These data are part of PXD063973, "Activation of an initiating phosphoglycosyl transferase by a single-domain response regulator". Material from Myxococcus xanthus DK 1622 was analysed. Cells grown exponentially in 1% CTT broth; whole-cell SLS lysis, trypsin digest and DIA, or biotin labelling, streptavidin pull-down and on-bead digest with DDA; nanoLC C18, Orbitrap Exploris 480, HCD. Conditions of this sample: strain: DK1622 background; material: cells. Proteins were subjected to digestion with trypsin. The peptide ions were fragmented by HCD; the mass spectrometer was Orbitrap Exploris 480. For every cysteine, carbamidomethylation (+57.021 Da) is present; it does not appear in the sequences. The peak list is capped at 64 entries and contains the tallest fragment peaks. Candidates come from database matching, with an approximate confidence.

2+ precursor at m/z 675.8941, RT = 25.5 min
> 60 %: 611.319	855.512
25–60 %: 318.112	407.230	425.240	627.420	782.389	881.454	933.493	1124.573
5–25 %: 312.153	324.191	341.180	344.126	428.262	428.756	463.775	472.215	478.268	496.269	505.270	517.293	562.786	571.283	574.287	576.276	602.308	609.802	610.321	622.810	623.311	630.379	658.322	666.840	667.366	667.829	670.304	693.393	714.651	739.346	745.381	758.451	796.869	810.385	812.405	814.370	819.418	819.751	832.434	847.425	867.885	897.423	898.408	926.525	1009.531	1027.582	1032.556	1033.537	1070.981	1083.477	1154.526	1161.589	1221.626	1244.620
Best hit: [-17.0265]-QLVTAPMPGKVVK (0.90)
Modified residues: cyclisation to pyroglutamate on the N-terminus
Chemical formula: C62H107N15O16S
Error: -0.3 ppm
Cleavages seen: 5 of 12
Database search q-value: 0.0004
From protein: Biotin/lipoic acid binding domain protein (MXAN_1110, Q1DDA3)
Organism: Myxococcus xanthus
Residues the ladder does not order: Q1-V3, P8-K13
Marked peaks: 324.19 b3; 407.23 b4-H2O; 425.24 b4; 428.26 y8 2+; 463.78 y9 2+; 478.27 b5-H2O; 496.27 b5; 627.42 y6; 758.45 y7; 855.51 y8; 1027.58 y10